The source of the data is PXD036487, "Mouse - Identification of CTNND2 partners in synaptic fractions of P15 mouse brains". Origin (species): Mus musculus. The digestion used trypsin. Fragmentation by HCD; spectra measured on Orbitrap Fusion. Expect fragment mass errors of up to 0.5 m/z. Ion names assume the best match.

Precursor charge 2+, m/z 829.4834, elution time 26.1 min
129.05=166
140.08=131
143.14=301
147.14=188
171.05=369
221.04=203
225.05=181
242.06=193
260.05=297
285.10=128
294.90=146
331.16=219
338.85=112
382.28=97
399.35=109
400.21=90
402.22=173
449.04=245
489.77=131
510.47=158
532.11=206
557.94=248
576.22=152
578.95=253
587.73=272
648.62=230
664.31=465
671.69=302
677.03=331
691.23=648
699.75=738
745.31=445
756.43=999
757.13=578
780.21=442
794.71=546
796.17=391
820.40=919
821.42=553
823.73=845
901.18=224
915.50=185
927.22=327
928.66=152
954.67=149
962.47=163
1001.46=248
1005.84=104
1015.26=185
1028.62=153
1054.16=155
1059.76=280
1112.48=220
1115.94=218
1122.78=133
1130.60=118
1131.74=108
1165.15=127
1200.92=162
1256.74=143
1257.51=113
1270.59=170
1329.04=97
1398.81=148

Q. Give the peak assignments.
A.
| m/z | ion |
|---|---|
| 147.14 | y1 +K |
| 260.05 | y2 +L |
| 331.16 | y3 +A |
| 402.22 | y4 +A |
| 1001.46 | y10 |
| 1130.60 | y11 +E |
| 171.05 | b2 +AV |
| 242.06 | b3 +A |
| 1256.74 | b13 |
| 1398.81 | b15 +AA |
| 756.43 | b16 2+ +L |
| 129.05 | y1-H2O |
| 1112.48 | y11-H2O |
| 294.90 | b4-H2O |
| 382.28 | b5-H2O |
| 143.14 | a2 |
| 285.10 | a4 |
| 664.31 | b14 2+ or y13-H2O 2+ |
| 699.75 | b15 2+ or y14-H2O 2+ |
| 820.40 | precursor-H2O 2+ |

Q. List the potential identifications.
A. AVAASKERSGVSLAALK
Reliability: 99%
Next best: nothing close

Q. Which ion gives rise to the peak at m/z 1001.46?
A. The signal at m/z 1001.46 is annotated y10: the last 10 residues (RSGVSLAALK), charge 1+.

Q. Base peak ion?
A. For m/z 756.43, the assignment is b16 2+: the first 16 residues (AVAASKERSGVSLAAL), charge 2+.